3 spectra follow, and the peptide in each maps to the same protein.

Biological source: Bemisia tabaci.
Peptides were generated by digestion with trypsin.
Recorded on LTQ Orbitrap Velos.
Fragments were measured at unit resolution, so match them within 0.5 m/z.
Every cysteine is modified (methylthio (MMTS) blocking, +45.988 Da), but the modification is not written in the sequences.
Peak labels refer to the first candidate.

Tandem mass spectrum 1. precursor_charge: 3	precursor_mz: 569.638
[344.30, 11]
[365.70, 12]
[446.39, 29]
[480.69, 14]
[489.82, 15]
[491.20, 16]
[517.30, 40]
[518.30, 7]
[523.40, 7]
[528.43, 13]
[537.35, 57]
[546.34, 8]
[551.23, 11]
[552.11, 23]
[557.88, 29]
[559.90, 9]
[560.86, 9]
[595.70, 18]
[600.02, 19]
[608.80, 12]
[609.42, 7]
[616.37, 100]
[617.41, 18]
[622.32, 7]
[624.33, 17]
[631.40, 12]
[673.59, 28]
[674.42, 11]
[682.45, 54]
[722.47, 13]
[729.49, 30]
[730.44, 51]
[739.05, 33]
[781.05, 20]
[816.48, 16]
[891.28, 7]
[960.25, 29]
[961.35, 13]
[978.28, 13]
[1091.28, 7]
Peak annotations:
ion	m/z
y5	517.30
y6 +V	616.37
y7 +I	729.49
y8 +S	816.48
y11²⁺ +TNA	552.11
y12²⁺ +N	608.80
y13²⁺ +F	682.45
y14²⁺ +L	739.05
b4	491.20
b8	891.28
b9 +S	978.28
b9²⁺	489.82
b10 +I	1091.28
b10²⁺	546.34
b11²⁺ +V	595.70
b12²⁺ +A	631.40
b15²⁺ +SIV	781.05
y12-H2O²⁺	600.02
y13-H2O²⁺	673.59
b9-H2O²⁺	480.69
b10-H2O²⁺	537.35
b12-H2O²⁺	622.32
b14-H2O²⁺	722.47
b8²⁺ or y4	446.39
y5 iso1	518.30
y6 iso1	617.41
Peptide: DDLFNTNASIVASIVK - high

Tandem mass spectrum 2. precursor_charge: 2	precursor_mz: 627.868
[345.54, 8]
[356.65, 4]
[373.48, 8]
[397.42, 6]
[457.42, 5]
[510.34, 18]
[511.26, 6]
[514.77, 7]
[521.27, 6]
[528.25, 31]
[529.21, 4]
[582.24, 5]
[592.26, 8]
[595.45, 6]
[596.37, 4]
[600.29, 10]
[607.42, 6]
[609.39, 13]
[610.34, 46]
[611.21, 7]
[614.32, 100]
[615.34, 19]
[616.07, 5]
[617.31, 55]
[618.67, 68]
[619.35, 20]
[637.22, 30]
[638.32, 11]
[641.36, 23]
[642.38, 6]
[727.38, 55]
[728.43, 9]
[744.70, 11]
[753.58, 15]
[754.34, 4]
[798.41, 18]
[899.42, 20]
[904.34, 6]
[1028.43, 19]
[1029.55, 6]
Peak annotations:
ion	m/z
y5	614.32
y6 +I	727.38
y7 +A	798.41
y8 +T	899.42
y9 +E	1028.43
y9²⁺	514.77
b5	528.25
b6 +I	641.36
b5-H2O	510.34
precursor-H2O²⁺	618.67
b5 iso1	529.21
y5 iso1	615.34
b6 iso1	642.38
y6 iso1	728.43
y9 iso1	1029.55
Peptide: LLETAIPELQK - high

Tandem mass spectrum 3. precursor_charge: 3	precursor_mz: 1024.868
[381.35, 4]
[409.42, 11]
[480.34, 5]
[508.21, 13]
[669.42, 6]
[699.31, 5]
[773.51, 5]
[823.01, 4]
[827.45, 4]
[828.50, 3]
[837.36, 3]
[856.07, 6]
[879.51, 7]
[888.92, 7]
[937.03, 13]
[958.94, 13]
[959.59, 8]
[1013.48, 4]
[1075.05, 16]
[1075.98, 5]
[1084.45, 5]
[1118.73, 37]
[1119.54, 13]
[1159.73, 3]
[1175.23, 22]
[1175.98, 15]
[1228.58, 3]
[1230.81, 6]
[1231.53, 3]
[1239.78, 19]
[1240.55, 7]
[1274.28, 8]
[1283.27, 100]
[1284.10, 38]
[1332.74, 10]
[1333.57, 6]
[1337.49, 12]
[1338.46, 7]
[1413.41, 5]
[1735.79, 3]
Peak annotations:
ion	m/z
y7	827.45
y9 +AD	1013.48
y10 +A	1084.45
y13 +PGV	1337.49
y13²⁺	669.42
y15²⁺ +HA	773.51
y16²⁺ +V	823.01
y17²⁺ +I	879.51
y20²⁺ +LYD	1075.05
y21²⁺ +S	1118.73
y22²⁺ +L	1175.23
y23²⁺ +E	1239.78
y24²⁺ +S	1283.27
y25²⁺ +V	1332.74
y25³⁺	888.92
y27³⁺ +PL	958.94
b4	409.42
b5 +V	508.21
b8 +SEL	837.36
b16	1735.79
b27²⁺	1413.41
y23-H2O²⁺	1230.81
y24-H2O²⁺	1274.28
y13 iso1	1338.46
Peptide: (pyro)-QSPLVSELSLYDIVHAPGVAADLSHIETK - high

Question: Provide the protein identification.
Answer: Malate dehydrogenase (BEMITA_LOCUS7551, A0A7S5HG64).

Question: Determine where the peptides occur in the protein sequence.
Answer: QSPLVSELSLYDIVHAPGVAADLSHIETK (50-78), DDLFNTNASIVASIVK (115-130), LLETAIPELQK (320-330).

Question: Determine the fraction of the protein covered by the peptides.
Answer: Of the 342 residues in the protein, the peptides cover 56, or 16%.